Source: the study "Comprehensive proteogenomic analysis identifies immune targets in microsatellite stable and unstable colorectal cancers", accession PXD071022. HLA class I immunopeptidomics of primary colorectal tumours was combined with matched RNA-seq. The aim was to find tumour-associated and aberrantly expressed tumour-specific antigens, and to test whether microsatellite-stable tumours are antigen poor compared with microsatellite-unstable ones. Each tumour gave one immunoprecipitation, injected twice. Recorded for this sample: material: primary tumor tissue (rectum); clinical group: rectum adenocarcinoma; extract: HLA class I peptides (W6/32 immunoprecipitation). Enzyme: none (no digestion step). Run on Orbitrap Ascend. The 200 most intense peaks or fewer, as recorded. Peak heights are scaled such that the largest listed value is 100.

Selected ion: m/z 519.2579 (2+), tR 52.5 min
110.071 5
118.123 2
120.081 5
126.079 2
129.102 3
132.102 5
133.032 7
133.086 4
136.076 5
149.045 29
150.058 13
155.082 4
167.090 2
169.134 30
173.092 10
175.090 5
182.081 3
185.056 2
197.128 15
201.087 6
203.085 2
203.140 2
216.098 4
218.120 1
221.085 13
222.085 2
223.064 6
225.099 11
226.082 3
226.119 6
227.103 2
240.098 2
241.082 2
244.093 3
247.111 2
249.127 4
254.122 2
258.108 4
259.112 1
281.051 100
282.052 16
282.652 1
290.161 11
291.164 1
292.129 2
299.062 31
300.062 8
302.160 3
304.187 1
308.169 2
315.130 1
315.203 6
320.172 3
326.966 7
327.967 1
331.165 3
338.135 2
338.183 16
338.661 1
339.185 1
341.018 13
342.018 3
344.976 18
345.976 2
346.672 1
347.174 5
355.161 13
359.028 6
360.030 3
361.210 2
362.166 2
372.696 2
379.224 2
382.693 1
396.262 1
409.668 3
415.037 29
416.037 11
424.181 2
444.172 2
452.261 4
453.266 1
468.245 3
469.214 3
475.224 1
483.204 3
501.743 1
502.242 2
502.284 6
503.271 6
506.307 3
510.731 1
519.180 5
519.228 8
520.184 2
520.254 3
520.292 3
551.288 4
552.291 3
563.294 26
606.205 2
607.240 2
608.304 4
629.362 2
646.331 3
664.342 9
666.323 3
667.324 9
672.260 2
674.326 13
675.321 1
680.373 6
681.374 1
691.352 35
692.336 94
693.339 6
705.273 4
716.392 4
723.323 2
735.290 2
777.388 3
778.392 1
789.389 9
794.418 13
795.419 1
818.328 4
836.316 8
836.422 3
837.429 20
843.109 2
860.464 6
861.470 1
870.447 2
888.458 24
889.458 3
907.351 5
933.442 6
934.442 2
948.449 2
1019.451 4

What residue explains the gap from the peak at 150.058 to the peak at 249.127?
Peak-to-peak difference 99.069; matches valine (V), residue mass 99.068.

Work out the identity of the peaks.
150.058 is y1, 249.127 is y2, 475.224 is y4, 225.099 is b2, 338.183 is b3, 218.120 is b4++, 563.294 is b5, 692.336 is b6, 346.672 is b6++, 789.389 is b7, 888.458 is b8, 320.172 is b3-H2O, 674.326 is b6-H2O, 870.447 is b8-H2O, 664.342 is a6, 860.464 is a8, 355.161 is internal PQE, 468.245 is internal LPQE, 110.071 is imm. H, 339.185 is b3 isotope, 693.339 is b6 isotope, 861.470 is a8 isotope, 889.458 is b8 isotope

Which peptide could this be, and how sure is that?
1. HSLPQEPVM - confident, 99%

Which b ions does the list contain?
b2, b3, b4, b5, b6, b7 and b8.